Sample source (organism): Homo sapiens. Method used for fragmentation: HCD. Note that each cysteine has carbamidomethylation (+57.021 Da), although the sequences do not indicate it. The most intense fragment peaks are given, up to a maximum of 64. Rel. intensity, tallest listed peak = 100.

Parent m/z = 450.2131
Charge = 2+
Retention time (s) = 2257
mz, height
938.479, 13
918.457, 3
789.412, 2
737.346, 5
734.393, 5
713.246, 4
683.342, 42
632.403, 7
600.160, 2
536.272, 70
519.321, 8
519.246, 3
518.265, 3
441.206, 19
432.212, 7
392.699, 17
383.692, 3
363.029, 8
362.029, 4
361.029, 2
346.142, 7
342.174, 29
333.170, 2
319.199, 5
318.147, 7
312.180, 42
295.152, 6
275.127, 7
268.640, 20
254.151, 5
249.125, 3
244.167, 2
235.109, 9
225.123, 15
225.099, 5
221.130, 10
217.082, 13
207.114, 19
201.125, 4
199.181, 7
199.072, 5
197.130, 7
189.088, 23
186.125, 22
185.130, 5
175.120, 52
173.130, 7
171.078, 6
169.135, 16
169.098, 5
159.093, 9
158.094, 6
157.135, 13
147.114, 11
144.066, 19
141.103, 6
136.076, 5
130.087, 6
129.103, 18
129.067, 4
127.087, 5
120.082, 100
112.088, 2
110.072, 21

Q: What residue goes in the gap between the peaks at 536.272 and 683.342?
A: They sit 147.070 apart, and that matches phenylalanine (F) (residue mass 147.068).

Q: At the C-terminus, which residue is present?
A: Arginine [R].

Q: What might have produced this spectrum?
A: DTFSHHR
Match probability: 98%

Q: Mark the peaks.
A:
  110.072 H immonium
  112.088 R-17 immonium
  120.082 F immonium
  158.094 y1-17
  175.120 y1
  189.088 a2
  199.072 b2-18
  207.114 int(FS-28)
  217.082 b2
  221.130 int(TF-28)
  225.099 int(SH)
  235.109 int(FS)
  249.125 int(TF)
  268.640 y4^2
  275.127 int(HH)
  295.152 y2-17
  312.180 y2
  333.170 y5-18^2
  342.174 y5^2
  346.142 b3-18
  383.692 y6-18^2
  392.699 y6^2
  432.212 y3-17
  441.206 parent-18^2
  518.265 y4-18
  519.246 y4-17
  536.272 y4
  683.342 y5

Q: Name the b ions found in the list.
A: b2.

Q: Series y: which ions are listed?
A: y1, y2, y4, y5 and y6.